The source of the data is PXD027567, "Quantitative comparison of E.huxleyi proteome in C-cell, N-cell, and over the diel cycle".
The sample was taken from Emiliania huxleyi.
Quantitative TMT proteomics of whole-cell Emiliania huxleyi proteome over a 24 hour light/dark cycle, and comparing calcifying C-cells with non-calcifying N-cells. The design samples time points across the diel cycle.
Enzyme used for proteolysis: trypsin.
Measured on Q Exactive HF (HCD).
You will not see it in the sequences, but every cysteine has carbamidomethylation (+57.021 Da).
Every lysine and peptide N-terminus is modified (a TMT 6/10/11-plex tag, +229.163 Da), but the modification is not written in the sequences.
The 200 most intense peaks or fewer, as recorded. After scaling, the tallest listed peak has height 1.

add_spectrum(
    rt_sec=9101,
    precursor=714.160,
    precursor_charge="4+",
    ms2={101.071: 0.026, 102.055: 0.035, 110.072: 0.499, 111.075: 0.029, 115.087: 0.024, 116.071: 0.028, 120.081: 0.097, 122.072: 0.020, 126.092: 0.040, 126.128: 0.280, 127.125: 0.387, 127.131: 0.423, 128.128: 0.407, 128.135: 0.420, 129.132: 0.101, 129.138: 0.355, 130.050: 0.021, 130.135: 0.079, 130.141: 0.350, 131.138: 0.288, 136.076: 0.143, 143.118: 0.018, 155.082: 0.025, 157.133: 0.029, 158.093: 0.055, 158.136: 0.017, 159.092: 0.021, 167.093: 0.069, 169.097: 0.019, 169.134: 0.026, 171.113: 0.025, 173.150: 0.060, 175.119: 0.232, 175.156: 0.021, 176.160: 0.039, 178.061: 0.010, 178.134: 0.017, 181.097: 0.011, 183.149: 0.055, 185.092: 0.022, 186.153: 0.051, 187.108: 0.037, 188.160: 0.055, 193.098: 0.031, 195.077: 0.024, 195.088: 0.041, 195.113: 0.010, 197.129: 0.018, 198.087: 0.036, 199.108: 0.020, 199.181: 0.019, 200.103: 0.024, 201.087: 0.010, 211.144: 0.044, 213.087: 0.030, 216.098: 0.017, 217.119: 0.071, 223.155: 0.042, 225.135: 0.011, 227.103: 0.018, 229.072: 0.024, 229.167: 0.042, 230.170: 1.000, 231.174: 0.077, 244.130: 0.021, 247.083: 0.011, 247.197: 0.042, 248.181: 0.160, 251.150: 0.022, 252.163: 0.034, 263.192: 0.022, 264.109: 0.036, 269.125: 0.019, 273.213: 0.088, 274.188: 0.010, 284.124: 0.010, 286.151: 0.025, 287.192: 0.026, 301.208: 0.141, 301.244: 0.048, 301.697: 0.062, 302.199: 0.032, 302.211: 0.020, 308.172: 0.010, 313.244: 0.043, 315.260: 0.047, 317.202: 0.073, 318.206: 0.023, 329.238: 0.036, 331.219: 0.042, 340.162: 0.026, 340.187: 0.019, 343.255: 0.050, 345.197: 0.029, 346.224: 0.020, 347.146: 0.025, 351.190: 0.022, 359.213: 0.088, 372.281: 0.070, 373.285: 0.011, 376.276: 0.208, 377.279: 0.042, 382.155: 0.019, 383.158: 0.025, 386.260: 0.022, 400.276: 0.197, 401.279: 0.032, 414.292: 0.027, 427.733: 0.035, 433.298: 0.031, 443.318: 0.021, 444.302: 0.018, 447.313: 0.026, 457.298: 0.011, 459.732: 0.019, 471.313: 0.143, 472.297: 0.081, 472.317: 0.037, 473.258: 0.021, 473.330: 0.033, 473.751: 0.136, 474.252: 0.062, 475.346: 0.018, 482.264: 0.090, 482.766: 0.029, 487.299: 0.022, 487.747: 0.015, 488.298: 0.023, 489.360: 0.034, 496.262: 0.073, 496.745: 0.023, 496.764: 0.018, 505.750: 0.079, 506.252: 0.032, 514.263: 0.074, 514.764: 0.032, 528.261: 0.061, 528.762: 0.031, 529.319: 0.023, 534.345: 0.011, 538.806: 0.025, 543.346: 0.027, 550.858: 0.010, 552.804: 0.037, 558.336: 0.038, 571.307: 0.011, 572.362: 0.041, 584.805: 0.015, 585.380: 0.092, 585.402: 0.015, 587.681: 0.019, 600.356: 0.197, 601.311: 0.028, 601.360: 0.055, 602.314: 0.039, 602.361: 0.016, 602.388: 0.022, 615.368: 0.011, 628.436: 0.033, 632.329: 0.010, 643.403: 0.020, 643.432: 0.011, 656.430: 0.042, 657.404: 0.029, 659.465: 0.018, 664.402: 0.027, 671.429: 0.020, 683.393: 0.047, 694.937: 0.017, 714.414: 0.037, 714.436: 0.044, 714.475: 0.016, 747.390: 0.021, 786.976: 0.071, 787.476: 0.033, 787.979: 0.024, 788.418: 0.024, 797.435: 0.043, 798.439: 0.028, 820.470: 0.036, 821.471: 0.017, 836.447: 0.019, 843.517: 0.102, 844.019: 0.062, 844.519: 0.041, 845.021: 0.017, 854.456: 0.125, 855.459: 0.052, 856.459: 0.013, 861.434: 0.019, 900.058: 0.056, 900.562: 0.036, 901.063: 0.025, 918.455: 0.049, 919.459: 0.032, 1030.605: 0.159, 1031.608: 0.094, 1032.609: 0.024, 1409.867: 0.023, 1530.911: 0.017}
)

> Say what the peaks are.
230.17: intact tag
110.07: immonium H
127.13: tag reporter
128.14: tag reporter
128.13: tag reporter
127.13: tag reporter
129.14: tag reporter
130.14: tag reporter
131.14: tag reporter
126.13: tag reporter
175.12: y1
600.36: b4
400.28: b2
1030.61: y9
471.31: b3
136.08: immonium Y
301.21: b1
854.46: b7-CH4SO
843.52: y13²⁺
129.13: tag reporter
1031.61: y9+i
273.21: a1
130.14: tag reporter
231.17: intact tag+i
786.98: y12²⁺
372.28: a2
844.02: y13²⁺+i
528.26: b8²⁺
900.06: y14²⁺
601.36: b4+i
158.09: y1-NH3
855.46: b7-CH4SO+i
918.46: b7
683.39: b5-CH4SO
797.44: b6-CH4SO
656.43: internal LGQK
844.52: y13²⁺+2i
572.36: a4
558.34: y5
472.32: b3+i
820.47: y7
900.56: y14²⁺+i
102.06: immonium E
787.48: y12²⁺+i
919.46: b7+i
401.28: b2+i
528.76: b8²⁺+i
111.08: immonium H+i
657.40: y6
798.44: b6-CH4SO+i
543.35: internal GQK
101.07: immonium Q
901.06: y14²⁺+2i
286.15: y2-NH3
787.98: y12²⁺+2i
1032.61: y9+2i
487.30: y4
443.32: a3
747.39: b5
861.43: b6
821.47: y7+i
845.02: y13²⁺+3i
602.36: b4+2i
584.81: b9²⁺
856.46: b7-CH4SO+2i
373.29: a2+i
308.17: internal GHI

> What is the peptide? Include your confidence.
AVAEM(ox)NGHILGQKPLYVALAQR (prob. 0.99)

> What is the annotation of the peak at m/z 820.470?
Ion: y7. m/z: 820.470. Corresponds to the last 7 residues (YVALAQR), charge 1+.

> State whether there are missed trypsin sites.
None were missed.

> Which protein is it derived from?
Polyadenylate-binding protein (PABP1, R1DHZ4), residues 346 to 367 (not unique: other genes encoding it, 1).